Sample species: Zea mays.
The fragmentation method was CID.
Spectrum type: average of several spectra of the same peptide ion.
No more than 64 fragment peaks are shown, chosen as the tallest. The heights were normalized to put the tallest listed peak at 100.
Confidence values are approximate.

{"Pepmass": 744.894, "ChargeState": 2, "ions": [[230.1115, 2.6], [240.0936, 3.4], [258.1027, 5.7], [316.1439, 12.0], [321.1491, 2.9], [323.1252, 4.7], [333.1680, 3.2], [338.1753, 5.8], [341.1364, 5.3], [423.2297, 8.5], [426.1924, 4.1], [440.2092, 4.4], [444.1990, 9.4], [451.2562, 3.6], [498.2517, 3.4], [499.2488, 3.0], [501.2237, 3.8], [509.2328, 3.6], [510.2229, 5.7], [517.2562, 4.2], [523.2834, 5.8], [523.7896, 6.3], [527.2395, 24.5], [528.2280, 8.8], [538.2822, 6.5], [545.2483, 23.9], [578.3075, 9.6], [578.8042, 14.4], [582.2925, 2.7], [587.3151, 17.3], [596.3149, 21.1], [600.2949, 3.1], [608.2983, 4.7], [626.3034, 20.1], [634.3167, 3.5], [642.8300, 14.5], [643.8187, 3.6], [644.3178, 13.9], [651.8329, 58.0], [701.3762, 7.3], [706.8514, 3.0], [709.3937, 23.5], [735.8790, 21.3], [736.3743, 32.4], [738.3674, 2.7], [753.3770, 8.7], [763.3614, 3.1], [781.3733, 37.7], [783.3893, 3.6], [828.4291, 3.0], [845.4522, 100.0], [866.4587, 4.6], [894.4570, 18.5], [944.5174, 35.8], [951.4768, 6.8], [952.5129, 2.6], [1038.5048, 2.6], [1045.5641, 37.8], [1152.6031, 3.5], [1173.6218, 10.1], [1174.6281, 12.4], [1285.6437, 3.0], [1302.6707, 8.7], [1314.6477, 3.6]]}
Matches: {"SVEQTVHLGSIYR": "99%"}
Calculated monoisotopic mass: 1487.7732 Da | Share of listed intensity explained: 83% | Order not fixed by the main ion series: none
Labelled peaks:
internal QT 230.11
internal EQ-H2O 240.09
internal EQ 258.10
b3 316.14
y2-NH3 321.15
y2 338.18
y7 2+ 423.23
b4-H2O 426.19
b4 444.20
y3 451.26
a5 517.26
y9 2+ 523.28
y9 2+ M+1 523.79
b5-H2O 527.24
b5-NH3 528.23
b5 545.25
y10-NH3 2+ 578.80
y10 2+ 587.32
b6-H2O 626.30
y11-H2O 2+ 642.83
b6 644.32
y11 2+ 651.83
y12 2+ 701.38
p-H2O 2+ 735.88
p-NH3 2+ 736.37
a7 753.38
b7-H2O 763.36
b7 781.37
y7-NH3 828.43
y7 845.45
a8 866.46
b8 894.46
y8 944.52
b9 951.48
b10 1038.50
y9 1045.56
y10 1173.62
y10 M+1 1174.63
y11-NH3 1285.64
y11 1302.67
b12 1314.65